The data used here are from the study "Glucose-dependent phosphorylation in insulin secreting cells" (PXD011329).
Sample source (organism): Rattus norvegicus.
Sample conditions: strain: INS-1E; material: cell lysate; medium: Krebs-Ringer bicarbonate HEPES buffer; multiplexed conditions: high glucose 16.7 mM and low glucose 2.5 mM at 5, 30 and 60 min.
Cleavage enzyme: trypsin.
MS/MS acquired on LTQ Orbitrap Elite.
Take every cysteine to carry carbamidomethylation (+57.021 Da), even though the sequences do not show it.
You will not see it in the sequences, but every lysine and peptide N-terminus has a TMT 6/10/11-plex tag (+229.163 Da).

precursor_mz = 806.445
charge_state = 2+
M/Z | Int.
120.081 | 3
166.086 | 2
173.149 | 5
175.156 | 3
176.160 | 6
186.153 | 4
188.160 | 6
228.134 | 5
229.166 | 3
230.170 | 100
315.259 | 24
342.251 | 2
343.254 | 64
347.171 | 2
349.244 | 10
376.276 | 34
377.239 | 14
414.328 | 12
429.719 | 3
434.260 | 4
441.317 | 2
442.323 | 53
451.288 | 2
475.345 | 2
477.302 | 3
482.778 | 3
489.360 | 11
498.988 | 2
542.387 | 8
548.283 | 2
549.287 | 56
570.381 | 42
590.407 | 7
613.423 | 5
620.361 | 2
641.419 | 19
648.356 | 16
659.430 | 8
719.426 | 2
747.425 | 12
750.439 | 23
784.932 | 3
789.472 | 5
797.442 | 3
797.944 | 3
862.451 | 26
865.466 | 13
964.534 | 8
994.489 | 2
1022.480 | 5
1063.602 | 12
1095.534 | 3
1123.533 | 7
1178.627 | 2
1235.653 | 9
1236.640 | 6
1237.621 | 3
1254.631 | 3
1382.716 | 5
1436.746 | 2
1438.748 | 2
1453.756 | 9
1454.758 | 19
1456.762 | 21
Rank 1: FGDVVDCTLK (99%)
PTMs: only the fixed ones
Calculated monoisotopic mass: 1610.8744 Da
Bonds covered: 9 of 9
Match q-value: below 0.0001
Residues the ladder does not order: none
Explained peaks: 376.276 y1 +K, 489.360 y2 +L, 590.407 y3 +T, 750.439 y4 +C, 865.466 y5 +D, 964.534 y6 +V, 1063.602 y7 +V, 1178.627 y8 +D, 1235.653 y9 +G, 377.239 b1 +F, 434.260 b2 +G, 549.287 b3 +D, 648.356 b4 +V, 747.425 b5 +V, 862.451 b6 +D, 1022.480 b7 +C, 1123.533 b8 +T, 349.244 a1, 620.361 a4, 719.426 a5, 994.489 a7, 1095.534 a8, 797.442 prec-H2O++, 120.081 F immonium, 230.170 whole tag, 797.944 prec-H2O++ iso1